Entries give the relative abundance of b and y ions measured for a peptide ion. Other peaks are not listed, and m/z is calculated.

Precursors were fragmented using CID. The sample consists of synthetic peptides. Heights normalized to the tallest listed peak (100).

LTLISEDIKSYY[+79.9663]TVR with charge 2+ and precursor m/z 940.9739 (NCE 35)
328.2231 4 b3
375.2350 5 y3
441.3072 6 b4
498.7311 3 y7 2+
528.3392 3 b5
555.2732 4 y8 2+
612.7867 3 y9 2+
618.2647 15 y4
657.3818 3 b6
677.3079 2 y10 2+
720.8240 26 y11 2+
753.8600 4 b12 2+
772.4087 15 b7
777.3660 29 y12 2+
781.3280 19 y5
833.9080 34 y13 2+
868.3600 100 y6
884.4319 10 y14 2+
885.4928 13 b8
996.4550 47 y7
1013.5878 2 b9
1100.6198 5 b10
1109.5391 40 y8
1224.5660 26 y9
1263.6831 3 b11
1353.6086 7 y10
1440.6406 37 y11
1506.7128 2 b12
1553.7247 5 y12
1706.8289 4 b14

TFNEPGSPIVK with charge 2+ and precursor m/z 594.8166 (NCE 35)
249.1234 9 b2
349.2158 2 y7 2+
363.1663 4 b3
456.3181 10 y4
470.7585 12 y9 2+
492.2089 46 b4
543.3501 1 y5
544.2928 2 y10 2+
600.3715 1 y6
697.4243 100 y7
733.3151 5 b7
826.4669 9 y8
940.5098 29 y9
943.4520 1 b9
1042.5204 4 b10

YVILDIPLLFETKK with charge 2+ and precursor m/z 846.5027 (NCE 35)
263.1390 7 b2
376.2231 13 b3
488.2973 2 y8 2+
489.3072 4 b4
505.2980 5 y4
544.8394 3 y9 2+
602.3528 3 y10 2+
604.3341 25 b5
652.3665 8 y5
715.4369 48 y12 2+
717.4182 13 b6
765.4505 7 y6
814.4709 2 b7
878.5346 2 y7
927.5550 3 b8
975.5873 100 y8
1040.6390 3 b9
1088.6714 30 y9
1187.7075 2 b10
1203.6984 43 y10
1316.7500 24 b11
1429.8665 10 y12

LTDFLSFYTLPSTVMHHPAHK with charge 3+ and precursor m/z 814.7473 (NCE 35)
284.1717 2 y2
330.1660 4 b3
355.2088 1 y3
363.6934 3 y6 2+
429.2136 1 y7 2+
452.2616 5 y4
477.2344 7 b4
478.7478 4 y8 2+
529.2716 2 y9 2+
572.7877 9 y10 2+
589.3205 3 y5
590.3184 13 b5
621.3140 19 y11 2+
677.3505 11 b6
726.3794 7 y6
728.3799 26 y13 2+
824.4189 2 b7
857.4199 5 y7
883.4458 44 y15 2+
927.4608 100 b16 2+
956.4883 4 y8
983.5038 37 y17 2+
987.4822 19 b8
995.9902 3 b17 2+
1044.5166 47 b18 2+
1057.0381 6 y18 2+
1057.5360 24 y9
1080.0352 2 b19 2+
1088.5299 2 b9
1114.5515 42 y19 2+
1144.5680 2 y10
1148.5646 3 b20 2+
1165.0753 6 y20 2+
1201.6140 2 b10
1241.6207 4 y11
1354.7048 1 y12
1385.6987 4 b12
1455.7526 2 y13

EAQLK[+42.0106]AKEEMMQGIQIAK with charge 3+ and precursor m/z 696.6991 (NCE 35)
218.1499 4 y2
230.1499 2 y4 2+
286.6920 1 y5 2+
315.2027 5 y6 2+
329.1456 8 b3
331.2340 13 y3
342.1898 4 b6 2+
379.2320 5 y7 2+
406.2372 6 b7 2+
442.2296 22 b4
444.7522 20 y8 2+
459.2926 28 y4
470.7585 7 b8 2+
510.2725 9 y9 2+
535.2798 12 b9 2+
572.3766 23 y5
574.7938 9 y10 2+
600.8001 25 b10 2+
612.3351 30 b5
629.3981 100 y6
639.3151 8 y11 2+
666.3203 56 b11 2+
683.3723 14 b6
703.3625 4 y12 2+
730.3496 58 b12 2+
738.8811 54 y13 2+
757.4567 48 y7
758.8604 32 b13 2+
811.4672 5 b7
815.4024 50 b14 2+
823.9338 22 y14 2+
879.4317 26 b15 2+
880.4759 31 y15 2+
888.4971 38 y8
935.9737 41 b16 2+
940.5098 7 b8
944.5052 19 y16 2+
971.4922 57 b17 2+
980.0237 25 y17 2+
1019.5377 12 y9
1069.5524 10 b9
1148.5802 6 y10
1200.5929 10 b10
1277.6228 4 y11
1331.6334 6 b11

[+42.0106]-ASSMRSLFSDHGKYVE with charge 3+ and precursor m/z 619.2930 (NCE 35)
201.0870 1 b2
247.1288 7 y2
331.6500 1 b6 2+
366.6874 24 y6 2+
410.1922 3 y3
419.1595 1 b4
424.2009 5 y7 2+
461.7262 3 b8 2+
467.7169 14 y8 2+
505.2422 2 b9 2+
538.2871 4 y4
541.2511 27 y9 2+
562.7557 9 b10 2+
575.2606 9 b5
595.3086 25 y5
597.7931 10 y10 2+
631.2852 9 b11 2+
641.3091 1 y11 2+
659.7959 9 b12 2+
662.2927 7 b6
719.3597 4 y12 2+
723.8433 41 b13 2+
732.3675 23 y6
775.3767 25 b7
784.8799 8 y13 2+
805.3750 24 b14 2+
828.3959 10 y14 2+
847.3945 7 y7
854.9092 100 b15 2+
871.9120 19 y15 2+
922.4451 10 b8
934.4265 17 y8
1009.4772 3 b9
1081.4949 4 y9
1124.5040 20 b10
1261.5630 1 b11

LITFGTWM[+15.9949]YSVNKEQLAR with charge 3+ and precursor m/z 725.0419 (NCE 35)
227.1754 3 b2
328.2231 1 b3
429.7432 1 y7 2+
522.7935 1 y9 2+
616.3413 2 y5
770.8824 4 y12 2+
821.4063 5 y13 2+
849.9171 26 y14 2+
923.4512 17 y15 2+
966.4753 3 b8
973.9751 100 y16 2+
1030.5171 2 y17 2+

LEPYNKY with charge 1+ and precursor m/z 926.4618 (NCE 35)
424.2191 3 y3
503.2500 34 b4
617.2930 5 b5
684.3351 100 y5
745.3879 7 b6